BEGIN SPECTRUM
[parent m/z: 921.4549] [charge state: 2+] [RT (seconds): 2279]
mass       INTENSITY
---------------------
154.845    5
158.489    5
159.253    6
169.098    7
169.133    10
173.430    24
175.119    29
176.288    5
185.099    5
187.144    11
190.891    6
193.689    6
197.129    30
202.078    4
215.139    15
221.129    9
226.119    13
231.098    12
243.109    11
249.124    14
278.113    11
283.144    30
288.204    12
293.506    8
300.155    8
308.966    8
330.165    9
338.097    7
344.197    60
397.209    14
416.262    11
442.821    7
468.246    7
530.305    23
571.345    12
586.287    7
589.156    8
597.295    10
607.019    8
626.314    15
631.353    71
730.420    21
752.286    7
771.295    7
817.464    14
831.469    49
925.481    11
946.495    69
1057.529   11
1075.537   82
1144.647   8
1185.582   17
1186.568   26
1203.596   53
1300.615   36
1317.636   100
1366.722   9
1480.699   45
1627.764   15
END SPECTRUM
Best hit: ITFYNQEDTVTNQLR (confidence 99%)
Modifications: none
Chemical formula: C80H124N22O28
Precursor mass error: -0.2 ppm
Intensity explained: 72%
Cleavages seen: 13 of 14
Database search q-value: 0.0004
Protein match: PI-PLC X domain-containing protein (BVRB_008640, A0A0J8B330)
Position in protein: 107-121
Order not shown by the fragments: I1-T2
Labelled peaks:
m/z 175.119: y1
m/z 187.144: a2
m/z 197.129: b2-H2O
m/z 215.139: b2
m/z 221.129: internal TF-CO
m/z 243.109: internal NQ
m/z 249.124: internal TF
m/z 278.113: internal YN
m/z 288.204: y2
m/z 344.197: b3-H2O
m/z 416.262: y3
m/z 530.305: y4
m/z 631.353: y5
m/z 730.420: y6
m/z 831.469: y7
m/z 946.495: y8
m/z 1057.529: y9-H2O
m/z 1075.537: y9
m/z 1185.582: y10-H2O
m/z 1186.568: y10-NH3
m/z 1203.596: y10
m/z 1300.615: y11-NH3
m/z 1317.636: y11
m/z 1480.699: y12
m/z 1627.764: y13

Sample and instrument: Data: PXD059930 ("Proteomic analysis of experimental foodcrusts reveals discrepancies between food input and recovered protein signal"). Salmon, beef fat and beetroot were mixed in 20% steps (21 mixtures), cooked repeatedly in ceramic vessels and the charred foodcrust was sampled after the 1st, 5th and 9th cooking and after 52 days of burial. Proteomics tested how well the recovered proteins reflect the food input. This deposit holds a few food reference runs and a foodcrust run. Digestion was done with trypsin. Peptides were fragmented with HCD and the spectra were recorded on Orbitrap Fusion.